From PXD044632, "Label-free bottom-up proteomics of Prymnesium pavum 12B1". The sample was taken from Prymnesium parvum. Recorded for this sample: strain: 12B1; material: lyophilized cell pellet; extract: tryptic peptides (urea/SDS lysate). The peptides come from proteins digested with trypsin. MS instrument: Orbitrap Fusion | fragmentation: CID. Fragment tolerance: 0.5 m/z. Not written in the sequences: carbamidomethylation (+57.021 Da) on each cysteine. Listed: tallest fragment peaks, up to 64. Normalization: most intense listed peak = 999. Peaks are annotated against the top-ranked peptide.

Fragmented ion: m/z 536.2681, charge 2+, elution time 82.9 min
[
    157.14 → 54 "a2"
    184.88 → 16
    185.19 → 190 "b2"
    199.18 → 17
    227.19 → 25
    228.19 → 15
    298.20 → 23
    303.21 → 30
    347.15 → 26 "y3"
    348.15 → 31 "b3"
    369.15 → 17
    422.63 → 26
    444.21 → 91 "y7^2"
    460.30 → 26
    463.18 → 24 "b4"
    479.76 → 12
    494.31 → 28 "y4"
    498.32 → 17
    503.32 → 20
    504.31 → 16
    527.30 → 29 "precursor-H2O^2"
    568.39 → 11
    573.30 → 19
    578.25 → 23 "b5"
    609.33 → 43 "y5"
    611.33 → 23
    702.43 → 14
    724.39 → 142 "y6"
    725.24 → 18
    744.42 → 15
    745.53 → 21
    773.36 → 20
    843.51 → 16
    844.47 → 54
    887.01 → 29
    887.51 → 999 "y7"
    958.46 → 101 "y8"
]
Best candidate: LAYDDFSLK, 99%
Formula: C50H74N10O16 | Intensity explained: 78% | Measured neutral mass: 1070.522 Da